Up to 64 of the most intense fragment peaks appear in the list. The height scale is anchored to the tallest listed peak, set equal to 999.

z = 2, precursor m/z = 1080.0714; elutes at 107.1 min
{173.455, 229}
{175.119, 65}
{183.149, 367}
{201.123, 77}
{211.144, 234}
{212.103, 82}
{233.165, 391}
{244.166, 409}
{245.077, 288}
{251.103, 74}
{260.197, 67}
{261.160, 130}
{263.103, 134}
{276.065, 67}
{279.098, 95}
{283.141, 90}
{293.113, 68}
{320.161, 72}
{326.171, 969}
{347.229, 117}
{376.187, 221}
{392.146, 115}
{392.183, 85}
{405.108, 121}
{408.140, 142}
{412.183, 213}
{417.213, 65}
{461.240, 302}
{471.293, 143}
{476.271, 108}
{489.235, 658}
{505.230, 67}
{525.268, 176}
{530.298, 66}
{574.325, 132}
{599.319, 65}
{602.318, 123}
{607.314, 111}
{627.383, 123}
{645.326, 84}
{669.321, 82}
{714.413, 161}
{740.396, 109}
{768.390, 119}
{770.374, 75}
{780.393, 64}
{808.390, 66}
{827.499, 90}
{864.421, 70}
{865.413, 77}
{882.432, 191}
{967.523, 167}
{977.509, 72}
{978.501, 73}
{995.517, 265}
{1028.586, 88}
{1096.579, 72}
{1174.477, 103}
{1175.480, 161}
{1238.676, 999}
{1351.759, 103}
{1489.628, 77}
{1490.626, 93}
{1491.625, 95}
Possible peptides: {"VGYPIDYIPNAELSGVGGIPK": "99%"}
PTMs: none; Precursor error: -1.3 ppm; Intensity explained: 45%; Bond coverage: 11 of 20; Protein's organism: Fusobacterium nucleatum; Observed mass: 2158.128 Da
Assigned peaks:
1238.676 y13
326.171 internal PID
489.235 internal YPID
244.166 y2
412.183 internal PNAE
525.268 internal PNAEL
714.413 y8
471.293 y5
602.318 internal PIDYI
627.383 y7
1351.759 y14
827.499 y9
283.141 internal PNA
392.183 internal IDY
645.326 b6
320.161 b3
530.298 b5
808.390 b7
417.213 b4
780.393 a7
Further peaks fit a co-eluting peptide: LFDEYSDIC[Carbamidomethyl]DEYMESLK, charge 2, m/z 1078.96; its peaks: y2 260.197, b2 261.160, y3 347.229, b3 376.187, y4 476.271, b4 505.230, y5 607.314, y6 770.374, y9 1174.477, y12 1489.628

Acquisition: Organism(s): Fusobacterium nucleatum subsp. nucleatum ATCC 23726. The study maps transcript 5' and 3' ends in Fusobacterium nucleatum and characterises FoxJ, a sigma E-dependent small RNA. Proteomics compared cells overexpressing FoxJ from a plasmid with empty-plasmid controls, by analysis of an excised SDS gel band and by label-free total proteome analysis. The sample: strain: ATCC 23726; material: cells; genome: NZ_CP028109.1. The enzyme used for digestion was trypsin. MS instrument: Orbitrap Fusion | fragmentation: HCD.